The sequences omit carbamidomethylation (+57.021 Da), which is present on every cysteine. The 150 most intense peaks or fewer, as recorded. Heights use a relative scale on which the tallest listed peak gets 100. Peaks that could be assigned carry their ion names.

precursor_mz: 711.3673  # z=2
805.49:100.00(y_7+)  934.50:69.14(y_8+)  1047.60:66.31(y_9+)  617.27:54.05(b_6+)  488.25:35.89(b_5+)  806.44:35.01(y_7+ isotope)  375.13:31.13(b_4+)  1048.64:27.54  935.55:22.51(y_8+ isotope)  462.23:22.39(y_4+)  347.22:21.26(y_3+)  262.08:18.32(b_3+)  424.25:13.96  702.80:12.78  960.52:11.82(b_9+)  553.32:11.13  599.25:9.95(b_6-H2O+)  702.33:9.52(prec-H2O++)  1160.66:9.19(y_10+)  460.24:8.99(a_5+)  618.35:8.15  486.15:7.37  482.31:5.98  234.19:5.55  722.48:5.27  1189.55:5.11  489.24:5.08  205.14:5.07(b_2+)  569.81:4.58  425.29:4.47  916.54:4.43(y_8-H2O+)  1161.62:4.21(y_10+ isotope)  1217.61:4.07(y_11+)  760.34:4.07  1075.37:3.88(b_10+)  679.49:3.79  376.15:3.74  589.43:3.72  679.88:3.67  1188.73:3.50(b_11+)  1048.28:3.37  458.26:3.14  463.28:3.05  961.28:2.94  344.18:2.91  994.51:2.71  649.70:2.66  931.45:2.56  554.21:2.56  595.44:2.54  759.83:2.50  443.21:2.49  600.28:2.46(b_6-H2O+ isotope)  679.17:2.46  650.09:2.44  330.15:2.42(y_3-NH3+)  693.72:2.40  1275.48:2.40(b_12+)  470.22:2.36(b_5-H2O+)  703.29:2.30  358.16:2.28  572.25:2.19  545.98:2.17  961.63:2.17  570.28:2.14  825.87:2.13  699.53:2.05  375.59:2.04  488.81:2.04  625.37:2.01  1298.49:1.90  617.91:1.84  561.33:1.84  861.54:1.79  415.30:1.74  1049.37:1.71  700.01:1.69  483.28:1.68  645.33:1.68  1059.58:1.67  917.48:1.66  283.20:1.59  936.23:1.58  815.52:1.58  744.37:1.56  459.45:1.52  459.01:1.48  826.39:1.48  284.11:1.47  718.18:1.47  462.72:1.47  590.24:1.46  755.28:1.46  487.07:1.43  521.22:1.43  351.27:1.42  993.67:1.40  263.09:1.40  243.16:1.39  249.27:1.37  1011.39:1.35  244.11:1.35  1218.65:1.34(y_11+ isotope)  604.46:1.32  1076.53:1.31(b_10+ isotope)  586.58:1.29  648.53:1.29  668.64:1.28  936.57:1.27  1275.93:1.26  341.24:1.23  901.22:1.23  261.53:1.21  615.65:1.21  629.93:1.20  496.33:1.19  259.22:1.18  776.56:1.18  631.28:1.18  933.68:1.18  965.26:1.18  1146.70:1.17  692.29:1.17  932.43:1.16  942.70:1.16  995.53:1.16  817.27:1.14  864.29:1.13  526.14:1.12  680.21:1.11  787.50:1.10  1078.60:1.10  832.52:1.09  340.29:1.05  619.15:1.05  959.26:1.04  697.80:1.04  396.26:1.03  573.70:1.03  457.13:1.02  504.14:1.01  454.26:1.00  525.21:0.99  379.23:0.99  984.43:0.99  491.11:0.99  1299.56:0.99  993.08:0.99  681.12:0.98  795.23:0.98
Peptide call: M[Oxidation]GGLLEPFVDISK
Reliability: firm, 99%
Mods: oxidation on M1
Formula: C64H104N14O20S
Calculated mass: 1420.7272 Da
Share of listed intensity explained: 65%
Species: Prymnesium parvum
Measured neutral mass: 1420.720 Da
Residues the ladder does not order: M1-G2, P7-V9

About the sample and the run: In terms of species, the sample is from Prymnesium parvum. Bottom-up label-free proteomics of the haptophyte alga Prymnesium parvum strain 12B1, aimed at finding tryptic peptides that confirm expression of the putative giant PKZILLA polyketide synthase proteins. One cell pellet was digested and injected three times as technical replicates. The sample: strain: 12B1; material: lyophilized cell pellet; extract: tryptic peptides (urea/SDS lysate). Protease for the digest: trypsin. Mass spectrometer: Orbitrap Fusion. Fragmentation method: CID. Fragment tolerance: 0.5 m/z.